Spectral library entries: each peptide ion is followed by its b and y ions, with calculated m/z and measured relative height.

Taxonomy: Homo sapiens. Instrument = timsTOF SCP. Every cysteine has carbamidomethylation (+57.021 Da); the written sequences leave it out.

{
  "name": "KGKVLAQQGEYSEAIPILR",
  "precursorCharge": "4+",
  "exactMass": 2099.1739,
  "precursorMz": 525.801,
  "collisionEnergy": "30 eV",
  "mass_to_charge": [288.203, 401.287, 498.340, 520.298, 597.408, 611.424, 624.335, 645.346, 963.538],
  "rel_int": [47, 53, 100, 83, 53, 80, 41, 85, 41],
  "annotation": ["y2", "y3", "y4", "b10²⁺", "b6", "y5", "y11²⁺", "b12²⁺", "b18²⁺"]
}

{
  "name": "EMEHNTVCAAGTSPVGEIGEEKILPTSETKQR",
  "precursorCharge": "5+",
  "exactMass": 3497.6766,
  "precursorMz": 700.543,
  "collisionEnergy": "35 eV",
  "mass_to_charge": [266.664, 303.178, 374.701, 421.179, 473.751, 501.194, 530.293, 532.320, 536.713, 572.232, 641.235, 650.883, 661.363, 715.404, 742.282, 743.308, 748.395, 779.925, 808.436, 841.351, 849.442, 929.499, 946.495, 958.010, 1001.382, 1056.071, 1059.579, 1143.456],
  "rel_int": [46, 58, 64, 75, 100, 8, 88, 21, 60, 73, 49, 69, 44, 72, 31, 31, 38, 55, 64, 49, 18, 34, 69, 74, 29, 45, 32, 22],
  "annotation": ["y4²⁺", "y2", "y6²⁺", "b7²⁺", "y8²⁺", "b8²⁺", "y9²⁺", "y4", "b9²⁺", "b10²⁺", "b5", "y11²⁺", "y5", "y12²⁺", "b6", "b14²⁺", "y6", "y13²⁺", "y14²⁺", "b7", "y7", "y16²⁺", "y8", "y17²⁺", "b8", "y19²⁺", "y9", "b10"]
}

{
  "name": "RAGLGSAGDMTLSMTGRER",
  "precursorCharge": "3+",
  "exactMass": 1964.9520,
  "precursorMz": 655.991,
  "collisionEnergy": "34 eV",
  "mass_to_charge": [304.162, 393.199, 398.251, 418.706, 475.248, 509.243, 525.772, 542.305, 591.292, 609.301, 613.342, 618.332, 670.363, 677.316, 712.835, 749.372, 756.351, 785.390, 831.906, 836.404, 896.427, 905.433, 916.431, 949.488, 1017.478, 1050.536, 1130.562],
  "rel_int": [62, 98, 60, 73, 60, 37, 64, 45, 61, 83, 100, 72, 21, 28, 18, 27, 67, 61, 38, 10, 86, 32, 24, 69, 49, 40, 41],
  "annotation": ["y2", "b9²⁺", "b4", "y7²⁺", "y8²⁺", "b11²⁺", "y9²⁺", "b6", "y10²⁺", "b13²⁺", "b7", "y5", "b8", "y12²⁺", "y13²⁺", "y6", "y14²⁺", "b9", "b17²⁺", "y7", "b18²⁺", "y18²⁺", "b10", "y8", "b11", "y9", "b12"]
}

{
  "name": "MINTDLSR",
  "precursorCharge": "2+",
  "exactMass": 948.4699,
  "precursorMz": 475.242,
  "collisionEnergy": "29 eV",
  "mass_to_charge": [245.132, 262.151, 359.175, 375.235, 460.222, 490.262, 591.310, 688.333, 705.353, 818.437],
  "rel_int": [20, 16, 22, 85, 19, 37, 48, 56, 100, 31],
  "annotation": ["b2", "y2", "b3", "y3", "b4", "y4", "y5", "b6", "y6", "y7"]
}

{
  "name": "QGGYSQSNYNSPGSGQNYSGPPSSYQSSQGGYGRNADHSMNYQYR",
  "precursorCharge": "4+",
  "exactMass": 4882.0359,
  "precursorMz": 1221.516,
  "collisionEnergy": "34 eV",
  "mass_to_charge": [406.172, 493.204, 549.743, 621.263, 708.295, 944.911],
  "rel_int": [9, 20, 100, 65, 28, 10],
  "annotation": ["b4", "b5", "y8²⁺", "b6", "b7", "y16²⁺"]
}

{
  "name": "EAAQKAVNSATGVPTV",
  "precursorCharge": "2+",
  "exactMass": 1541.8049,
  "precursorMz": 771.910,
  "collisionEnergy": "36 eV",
  "mass_to_charge": [316.187, 400.183, 415.255, 528.278, 599.315, 698.383, 812.426, 1227.633],
  "rel_int": [100, 87, 57, 88, 22, 52, 29, 9],
  "annotation": ["y3", "b4", "y4", "b5", "b6", "b7", "b8", "b13"]
}

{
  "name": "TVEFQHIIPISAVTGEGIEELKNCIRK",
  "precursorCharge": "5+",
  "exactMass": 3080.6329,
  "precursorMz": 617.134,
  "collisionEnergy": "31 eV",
  "mass_to_charge": [201.123, 303.214, 330.166, 484.764, 533.290, 595.322, 651.864, 668.867, 680.374, 690.372, 742.352, 744.896, 773.406, 818.466, 823.930, 855.436, 908.983, 931.551, 968.520, 1057.567],
  "rel_int": [48, 35, 91, 61, 72, 36, 40, 10, 53, 42, 35, 60, 69, 44, 40, 100, 36, 29, 36, 17],
  "annotation": ["b2", "y2", "b3", "b8²⁺", "b9²⁺", "y9²⁺", "y10²⁺", "b12²⁺", "y11²⁺", "y5", "b6", "y12²⁺", "y13²⁺", "y6", "y14²⁺", "b7", "y16²⁺", "y7", "b8", "y19²⁺"]
}

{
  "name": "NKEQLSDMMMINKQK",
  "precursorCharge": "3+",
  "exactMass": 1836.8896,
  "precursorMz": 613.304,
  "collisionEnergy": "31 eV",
  "mass_to_charge": [275.171, 372.188, 381.221, 403.266, 408.198, 446.741, 500.246, 512.261, 517.309, 569.774, 613.291, 613.330, 630.393, 718.323, 733.862, 761.434, 798.383, 815.389, 846.399, 862.431, 892.474, 946.430, 1023.515, 1138.542],
  "rel_int": [35, 38, 48, 42, 92, 55, 60, 71, 25, 39, 24, 72, 91, 41, 48, 51, 100, 29, 41, 50, 25, 20, 9, 17],
  "annotation": ["y2", "b3", "y6²⁺", "y3", "b7²⁺", "y7²⁺", "b4", "y8²⁺", "y4", "y9²⁺", "y10²⁺", "b5", "y5", "b12²⁺", "y12²⁺", "y6", "y13²⁺", "b7", "b14²⁺", "y14²⁺", "y7", "b8", "y8", "y9"]
}

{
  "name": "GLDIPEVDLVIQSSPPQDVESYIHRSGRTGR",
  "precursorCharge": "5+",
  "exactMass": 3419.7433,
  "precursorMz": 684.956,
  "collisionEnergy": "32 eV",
  "mass_to_charge": [286.140, 633.343, 709.866, 759.400, 816.914, 839.415, 929.469, 1065.028],
  "rel_int": [100, 82, 69, 77, 70, 80, 82, 31],
  "annotation": ["b3", "y6", "y12²⁺", "y13²⁺", "y14²⁺", "b8", "y16²⁺", "y19²⁺"]
}

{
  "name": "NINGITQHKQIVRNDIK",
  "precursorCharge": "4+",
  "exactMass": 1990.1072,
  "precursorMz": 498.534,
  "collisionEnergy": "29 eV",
  "mass_to_charge": [228.134, 260.197, 399.199, 429.264, 489.267, 493.293, 557.341, 613.330, 625.870, 645.368, 689.899, 740.423, 744.436, 857.520, 882.497, 985.579, 1113.674],
  "rel_int": [30, 52, 43, 35, 28, 30, 78, 13, 56, 46, 40, 100, 46, 40, 25, 29, 10],
  "annotation": ["b2", "y2", "b4", "y7²⁺", "y4", "y8²⁺", "y9²⁺", "b6", "y10²⁺", "y5", "y11²⁺", "y12²⁺", "y6", "y7", "y15²⁺", "y8", "y9"]
}

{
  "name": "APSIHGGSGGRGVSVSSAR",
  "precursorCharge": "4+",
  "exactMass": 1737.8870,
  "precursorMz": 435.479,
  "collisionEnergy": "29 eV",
  "mass_to_charge": [246.156, 333.188, 420.220, 489.249, 516.781, 519.289, 560.297, 588.808, 606.321, 617.318, 685.848, 705.389, 742.390, 747.376, 762.410, 785.906],
  "rel_int": [34, 72, 100, 64, 62, 24, 60, 57, 45, 75, 38, 13, 37, 17, 34, 44],
  "annotation": ["y2", "y3", "y4", "b11²⁺", "y11²⁺", "y5", "y12²⁺", "y13²⁺", "y6", "y14²⁺", "y15²⁺", "y7", "y16²⁺", "b17²⁺", "y8", "y17²⁺"]
}

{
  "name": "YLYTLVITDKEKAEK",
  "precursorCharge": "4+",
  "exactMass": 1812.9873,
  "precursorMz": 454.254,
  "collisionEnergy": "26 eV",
  "mass_to_charge": [277.155, 424.230, 440.218, 474.753, 475.287, 531.295, 541.266, 604.330, 670.361, 732.425, 769.927],
  "rel_int": [71, 65, 34, 98, 59, 76, 50, 61, 98, 36, 100],
  "annotation": ["b2", "y7²⁺", "b3", "y8²⁺", "y4", "y9²⁺", "b4", "y5", "b11²⁺", "y6", "b13²⁺"]
}

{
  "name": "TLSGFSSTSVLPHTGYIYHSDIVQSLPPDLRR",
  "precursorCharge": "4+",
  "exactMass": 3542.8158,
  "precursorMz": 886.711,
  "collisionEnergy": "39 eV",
  "mass_to_charge": [215.139, 302.171, 359.193, 377.222, 444.304, 506.261, 593.293, 647.385, 656.384, 657.838, 704.899, 708.362, 748.415, 753.437, 816.944, 818.404, 868.405, 898.476, 953.553, 1081.611, 1115.584, 1182.579],
  "rel_int": [61, 66, 45, 58, 98, 68, 69, 38, 56, 36, 32, 49, 10, 100, 67, 37, 28, 56, 47, 52, 23, 10],
  "annotation": ["b2", "b3", "b4", "y6²⁺", "y3", "b5", "b6", "y11²⁺", "y5", "b13²⁺", "y12²⁺", "b14²⁺", "y13²⁺", "y6", "y14²⁺", "b16²⁺", "b9", "y15²⁺", "y8", "y9", "y19²⁺", "b22²⁺"]
}

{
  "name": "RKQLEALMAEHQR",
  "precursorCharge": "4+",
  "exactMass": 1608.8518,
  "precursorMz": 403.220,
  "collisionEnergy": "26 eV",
  "mass_to_charge": [285.203, 303.178, 386.182, 413.262, 440.236, 569.279, 640.316, 655.389, 727.383, 771.357, 839.510, 955.478, 970.550],
  "rel_int": [65, 44, 37, 52, 100, 81, 31, 41, 66, 56, 36, 20, 26],
  "annotation": ["b2", "y2", "y6²⁺", "b3", "y3", "y4", "y5", "b5", "y12²⁺", "y6", "b7", "y8", "b8"]
}